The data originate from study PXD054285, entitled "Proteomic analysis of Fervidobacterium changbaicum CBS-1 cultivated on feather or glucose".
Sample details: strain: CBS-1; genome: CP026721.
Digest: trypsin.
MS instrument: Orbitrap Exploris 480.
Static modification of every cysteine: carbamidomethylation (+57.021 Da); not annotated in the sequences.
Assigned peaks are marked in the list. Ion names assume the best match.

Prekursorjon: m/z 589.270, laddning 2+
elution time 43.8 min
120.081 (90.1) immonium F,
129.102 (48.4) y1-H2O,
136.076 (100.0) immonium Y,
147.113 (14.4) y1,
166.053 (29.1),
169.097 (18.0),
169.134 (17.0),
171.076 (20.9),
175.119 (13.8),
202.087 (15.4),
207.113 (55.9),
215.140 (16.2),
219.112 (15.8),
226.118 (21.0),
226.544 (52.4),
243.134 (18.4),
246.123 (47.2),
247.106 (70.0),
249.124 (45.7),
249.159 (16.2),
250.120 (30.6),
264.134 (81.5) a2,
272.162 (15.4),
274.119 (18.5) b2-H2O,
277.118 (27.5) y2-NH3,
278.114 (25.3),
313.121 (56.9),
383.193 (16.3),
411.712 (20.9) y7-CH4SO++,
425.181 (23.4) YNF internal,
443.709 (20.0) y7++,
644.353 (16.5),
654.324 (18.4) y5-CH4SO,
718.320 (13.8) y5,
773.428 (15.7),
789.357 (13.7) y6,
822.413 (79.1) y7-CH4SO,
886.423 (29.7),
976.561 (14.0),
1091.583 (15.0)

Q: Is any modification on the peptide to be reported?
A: Yes, oxidation on M8.

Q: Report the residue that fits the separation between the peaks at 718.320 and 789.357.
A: Gap: 71.037 | Match: alanine (A) | Residue mass: 71.037

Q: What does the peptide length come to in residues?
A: A total of 9 residues.

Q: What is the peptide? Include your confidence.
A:
  QYPAYNFM(ox)K (0.99)

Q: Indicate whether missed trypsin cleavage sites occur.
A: No site was missed.

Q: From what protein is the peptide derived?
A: HD domain-containing protein (CBS1_04845, A0ABX5QSN6), residues 454 to 462.

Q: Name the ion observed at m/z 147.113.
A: Peak m/z 147.113 -> y1: the last residue (K), charge 1+.

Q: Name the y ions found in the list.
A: y1, y5, y6 and y7.